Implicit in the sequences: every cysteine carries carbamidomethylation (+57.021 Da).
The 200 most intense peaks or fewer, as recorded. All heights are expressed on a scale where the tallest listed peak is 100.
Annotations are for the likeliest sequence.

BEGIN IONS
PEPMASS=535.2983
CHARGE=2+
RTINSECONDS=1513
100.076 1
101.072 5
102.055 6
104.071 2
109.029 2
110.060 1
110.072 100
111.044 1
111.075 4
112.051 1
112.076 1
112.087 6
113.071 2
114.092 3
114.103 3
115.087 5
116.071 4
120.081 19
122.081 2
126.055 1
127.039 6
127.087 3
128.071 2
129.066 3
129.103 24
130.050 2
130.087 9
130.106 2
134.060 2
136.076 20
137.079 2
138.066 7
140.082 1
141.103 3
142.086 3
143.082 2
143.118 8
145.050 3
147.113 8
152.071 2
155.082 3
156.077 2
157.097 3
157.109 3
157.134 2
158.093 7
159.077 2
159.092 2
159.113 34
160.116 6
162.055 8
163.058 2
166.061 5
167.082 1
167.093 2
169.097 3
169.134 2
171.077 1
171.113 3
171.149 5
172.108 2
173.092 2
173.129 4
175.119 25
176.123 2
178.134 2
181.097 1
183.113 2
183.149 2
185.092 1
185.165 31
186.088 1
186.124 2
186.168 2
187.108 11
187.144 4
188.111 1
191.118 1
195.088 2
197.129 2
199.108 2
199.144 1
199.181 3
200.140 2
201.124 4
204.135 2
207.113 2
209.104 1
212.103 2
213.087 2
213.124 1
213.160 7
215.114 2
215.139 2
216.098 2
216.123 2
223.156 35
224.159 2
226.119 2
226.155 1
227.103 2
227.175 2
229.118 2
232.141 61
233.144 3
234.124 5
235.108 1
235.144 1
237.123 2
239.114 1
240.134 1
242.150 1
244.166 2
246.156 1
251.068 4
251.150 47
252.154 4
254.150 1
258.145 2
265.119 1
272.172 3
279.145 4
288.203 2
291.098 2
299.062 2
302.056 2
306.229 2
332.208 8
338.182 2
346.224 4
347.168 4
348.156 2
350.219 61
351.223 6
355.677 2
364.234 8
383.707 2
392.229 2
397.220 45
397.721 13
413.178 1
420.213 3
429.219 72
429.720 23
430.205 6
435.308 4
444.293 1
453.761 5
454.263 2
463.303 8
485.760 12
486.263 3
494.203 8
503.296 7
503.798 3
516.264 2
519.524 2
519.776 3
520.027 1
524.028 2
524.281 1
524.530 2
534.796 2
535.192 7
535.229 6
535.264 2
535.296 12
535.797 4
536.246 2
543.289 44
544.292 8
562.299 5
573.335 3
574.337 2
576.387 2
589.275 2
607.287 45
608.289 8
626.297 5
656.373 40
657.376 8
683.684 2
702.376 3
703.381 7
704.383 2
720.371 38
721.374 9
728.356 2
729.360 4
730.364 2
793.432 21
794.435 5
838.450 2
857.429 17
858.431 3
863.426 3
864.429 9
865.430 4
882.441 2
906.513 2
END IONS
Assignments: 175.119: y_1, 232.141: y_2, 347.168: y_3, 494.203: y_4, 607.287: y_5, 720.371: y_6, 857.429: y_7, 429.219: y_7++, 485.760: y_8++, 213.160: b_2, 350.219: b_3, 463.303: b_4, 576.387: b_5, 838.450: b_7, 157.109: y_1-H2O, 158.093: y_1-NH3, 215.114: y_2-NH3, 430.205: y_4-CH4SO, 543.289: y_5-CH4SO, 589.275: y_5-H2O, 656.373: y_6-CH4SO, 793.432: y_7-CH4SO, 397.220: y_7-CH4SO++, 420.213: y_7-H2O++, 906.513: y_8-CH4SO, 453.761: y_8-CH4SO++, 332.208: b_3-H2O, 185.165: a_2, 435.308: a_4, 503.296: p-CH4SO++, 535.296: p++, 199.181: internal-IL-CO, 223.156: internal-LH-CO, 227.175: internal-IL, 251.150: internal-LH, 364.234: internal-LHI, 110.072: H immonium, 112.087: R-NH3 immonium, 111.075: H immonium 13C, 176.123: y_1 13C, 186.168: a_2 13C, 224.159: internal-LH-CO 13C, 233.144: y_2 13C, 252.154: internal-LH 13C, 351.223: b_3 13C, 397.721: y_7-CH4SO++ 13C, 429.720: y_7++ 13C, 454.263: y_8-CH4SO++ 13C, 486.263: y_8++ 13C, 503.798: p-CH4SO++ 13C, 535.797: p++ 13C, 544.292: y_5-CH4SO 13C, 608.289: y_5 13C, 657.376: y_6-CH4SO 13C, 721.374: y_6 13C, 794.435: y_7-CH4SO 13C, 858.431: y_7 13C
Candidate: VLHILM[+15.9949]DGR, 99%
Calculated mass: 1068.5750 Da | Precursor error: +6.6 ppm | Share of listed intensity explained: 66% | Cleavages seen: 8 of 8 | Neutral mass: 1068.582 Da | Cleavage: one end was not made by the enzyme

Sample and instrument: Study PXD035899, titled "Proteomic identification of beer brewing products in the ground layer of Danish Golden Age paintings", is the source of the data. Experimental condition: material: painting ground layer (canvas). The peptides come from proteins digested with trypsin. Acquisition: HCD on Q Exactive HF.